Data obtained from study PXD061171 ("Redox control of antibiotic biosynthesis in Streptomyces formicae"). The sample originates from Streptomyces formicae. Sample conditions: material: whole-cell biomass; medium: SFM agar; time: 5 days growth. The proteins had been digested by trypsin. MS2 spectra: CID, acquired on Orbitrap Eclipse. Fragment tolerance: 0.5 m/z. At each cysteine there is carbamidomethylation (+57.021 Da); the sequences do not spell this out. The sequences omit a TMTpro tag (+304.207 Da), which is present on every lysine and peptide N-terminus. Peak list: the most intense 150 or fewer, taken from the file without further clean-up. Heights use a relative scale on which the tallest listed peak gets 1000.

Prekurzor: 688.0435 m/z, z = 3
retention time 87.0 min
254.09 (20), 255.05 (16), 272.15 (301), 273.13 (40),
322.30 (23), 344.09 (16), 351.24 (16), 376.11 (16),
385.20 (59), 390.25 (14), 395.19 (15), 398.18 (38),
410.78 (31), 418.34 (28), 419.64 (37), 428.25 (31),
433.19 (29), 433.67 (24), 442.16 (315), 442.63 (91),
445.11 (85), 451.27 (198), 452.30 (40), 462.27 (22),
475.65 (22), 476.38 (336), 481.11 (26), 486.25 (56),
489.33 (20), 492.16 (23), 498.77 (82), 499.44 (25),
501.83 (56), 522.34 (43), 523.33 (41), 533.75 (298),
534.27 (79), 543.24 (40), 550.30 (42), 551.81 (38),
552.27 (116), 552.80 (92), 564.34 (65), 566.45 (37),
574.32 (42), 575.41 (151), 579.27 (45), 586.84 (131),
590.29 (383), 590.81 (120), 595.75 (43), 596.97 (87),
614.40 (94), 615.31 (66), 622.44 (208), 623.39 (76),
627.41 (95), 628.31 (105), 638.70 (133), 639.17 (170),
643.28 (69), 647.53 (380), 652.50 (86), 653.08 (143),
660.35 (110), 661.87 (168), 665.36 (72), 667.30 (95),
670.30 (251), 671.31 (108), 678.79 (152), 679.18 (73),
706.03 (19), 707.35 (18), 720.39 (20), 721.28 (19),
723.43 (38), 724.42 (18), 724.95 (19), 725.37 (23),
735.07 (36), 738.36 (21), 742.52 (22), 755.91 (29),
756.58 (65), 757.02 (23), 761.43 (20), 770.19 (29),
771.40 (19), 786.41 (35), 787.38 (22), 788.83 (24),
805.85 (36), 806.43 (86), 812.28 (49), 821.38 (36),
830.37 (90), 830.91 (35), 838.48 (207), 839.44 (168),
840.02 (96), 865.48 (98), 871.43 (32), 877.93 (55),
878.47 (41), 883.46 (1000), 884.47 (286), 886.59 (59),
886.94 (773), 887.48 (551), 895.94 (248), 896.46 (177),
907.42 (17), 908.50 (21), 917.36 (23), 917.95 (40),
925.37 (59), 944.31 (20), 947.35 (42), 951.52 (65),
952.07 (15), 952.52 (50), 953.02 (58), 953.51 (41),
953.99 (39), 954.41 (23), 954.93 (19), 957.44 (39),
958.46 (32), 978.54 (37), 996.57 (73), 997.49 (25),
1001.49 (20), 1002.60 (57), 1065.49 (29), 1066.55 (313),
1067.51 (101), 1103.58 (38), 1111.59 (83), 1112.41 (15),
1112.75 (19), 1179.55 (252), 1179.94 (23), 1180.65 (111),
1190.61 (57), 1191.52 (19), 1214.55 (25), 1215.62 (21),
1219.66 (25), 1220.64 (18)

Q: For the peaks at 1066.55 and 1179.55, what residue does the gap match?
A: Here the gap is 113.00, a match for leucine or isoleucine (L/I) with its residue mass of 113.08.

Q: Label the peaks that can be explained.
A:
272.15 y2
385.20 y3
442.16 y8++
476.38 b6++
486.25 y4
498.77 y9++
590.29 b8++
614.40 y5
622.44 b3
623.39 b3 isotope
639.17 b9++
670.30 y12++
723.43 b4
724.42 b4 isotope
786.41 y7
787.38 y7 isotope
838.48 b5
865.48 y8-H2O
883.46 y8
884.47 y8 isotope
886.94 b14-H2O++
895.94 b14++
951.52 b6
996.57 y9
997.49 y9 isotope
1066.55 b7
1067.51 b7 isotope
1111.59 y10
1112.41 y10 isotope
1179.55 b8

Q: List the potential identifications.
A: FAVTDIDLPDGQTIPR (almost certain)

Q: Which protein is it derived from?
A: Putative cytochrome P450 hydroxylase (KY5_8070c, A0A291QNC6), residues 298 to 313.

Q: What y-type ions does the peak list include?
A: y2, y3, y4, y5, y7, y8, y9, y10 and y12.

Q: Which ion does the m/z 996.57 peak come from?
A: m/z 996.57 is assigned as y9, that is, the last 9 residues (LPDGQTIPR), charge 1+.

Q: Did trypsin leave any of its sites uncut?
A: None were missed.